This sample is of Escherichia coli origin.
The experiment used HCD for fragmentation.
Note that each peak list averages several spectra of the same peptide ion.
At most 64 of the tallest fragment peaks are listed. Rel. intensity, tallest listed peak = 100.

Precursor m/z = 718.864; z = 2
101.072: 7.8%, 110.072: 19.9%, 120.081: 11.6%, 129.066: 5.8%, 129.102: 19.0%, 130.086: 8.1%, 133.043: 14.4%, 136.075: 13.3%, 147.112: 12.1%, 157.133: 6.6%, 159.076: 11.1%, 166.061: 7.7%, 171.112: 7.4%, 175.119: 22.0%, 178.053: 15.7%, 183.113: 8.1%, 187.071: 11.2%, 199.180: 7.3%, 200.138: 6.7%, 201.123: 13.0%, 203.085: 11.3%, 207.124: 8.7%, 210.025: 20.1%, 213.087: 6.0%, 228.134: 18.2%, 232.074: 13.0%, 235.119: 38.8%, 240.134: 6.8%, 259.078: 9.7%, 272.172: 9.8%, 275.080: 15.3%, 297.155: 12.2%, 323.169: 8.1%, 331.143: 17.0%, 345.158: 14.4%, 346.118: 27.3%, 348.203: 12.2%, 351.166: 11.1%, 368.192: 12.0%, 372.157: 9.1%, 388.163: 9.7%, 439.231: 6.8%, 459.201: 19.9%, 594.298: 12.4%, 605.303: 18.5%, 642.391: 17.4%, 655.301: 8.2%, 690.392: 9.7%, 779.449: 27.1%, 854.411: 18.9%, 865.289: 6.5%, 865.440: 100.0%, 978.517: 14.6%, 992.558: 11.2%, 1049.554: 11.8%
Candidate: INC[Carbamidomethyl]ALPLSETYR (very strong, 99%)
PTMs: carbamidomethylation on C3; Molecular formula: C62H101N17O20S; Matched intensity: 38%; Bond coverage: 7 of 11; Source protein: Uncharacterized HTH-type transcriptional regulator YjiR (yjiR, P39389); Position in protein: 444-455
Labelled peaks: {"133.043": "Imm-C(cam)", "136.075": "Imm-Y", "175.119": "y1", "200.138": "a2", "228.134": "b2", "345.158": "internal C[Carbamidomethyl]AL", "346.118": "internal NC[Carbamidomethyl]A", "388.163": "b3", "439.231": "y3", "459.201": "b4", "605.303": "y10^2", "655.301": "y5", "865.440": "y7", "978.517": "y8", "1049.554": "y9"}